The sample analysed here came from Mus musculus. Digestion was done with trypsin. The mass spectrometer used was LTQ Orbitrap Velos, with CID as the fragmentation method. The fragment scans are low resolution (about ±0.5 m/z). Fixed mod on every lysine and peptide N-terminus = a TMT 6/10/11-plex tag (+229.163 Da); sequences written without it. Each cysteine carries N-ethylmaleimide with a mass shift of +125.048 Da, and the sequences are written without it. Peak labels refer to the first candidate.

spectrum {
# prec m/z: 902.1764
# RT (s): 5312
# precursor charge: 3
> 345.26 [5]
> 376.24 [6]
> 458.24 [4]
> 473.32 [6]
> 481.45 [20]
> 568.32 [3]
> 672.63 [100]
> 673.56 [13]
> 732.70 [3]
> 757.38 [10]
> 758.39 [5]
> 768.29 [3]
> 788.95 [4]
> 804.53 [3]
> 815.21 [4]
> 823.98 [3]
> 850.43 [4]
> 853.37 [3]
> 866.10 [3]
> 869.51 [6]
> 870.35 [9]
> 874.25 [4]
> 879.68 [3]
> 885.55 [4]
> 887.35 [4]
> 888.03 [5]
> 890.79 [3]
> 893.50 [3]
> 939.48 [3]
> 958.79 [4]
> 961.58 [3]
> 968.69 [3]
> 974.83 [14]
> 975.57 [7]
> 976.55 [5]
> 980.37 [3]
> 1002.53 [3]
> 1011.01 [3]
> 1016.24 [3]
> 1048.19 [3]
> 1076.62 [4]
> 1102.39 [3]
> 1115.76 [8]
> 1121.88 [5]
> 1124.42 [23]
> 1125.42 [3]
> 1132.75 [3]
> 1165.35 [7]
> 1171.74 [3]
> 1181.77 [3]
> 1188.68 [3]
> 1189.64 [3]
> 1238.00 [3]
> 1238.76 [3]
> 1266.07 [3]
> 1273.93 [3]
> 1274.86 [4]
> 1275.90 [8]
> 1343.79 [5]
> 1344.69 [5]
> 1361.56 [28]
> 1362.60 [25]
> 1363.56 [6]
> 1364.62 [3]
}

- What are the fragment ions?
  y1	376.24
y4	961.58
y4^2	481.45
y8	1343.79
y14^2	974.83
y17^2	1124.42
b1	345.26
b2	458.24
b5	757.38
b7	975.57
b11	1361.56
y8^2 or b11-H2O^2	672.63
b5 M+1	758.39
b7 M+1	976.55
b11 M+1	1362.60

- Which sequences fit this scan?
  DIPSDAFTGLDPLGDKEVK (confident)

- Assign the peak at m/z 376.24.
  That peak, m/z 376.24, is y1: the last residue (K), charge 1+.

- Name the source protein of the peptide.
  Disabled homolog 2 (Dab2, P98078), residues 629 to 647.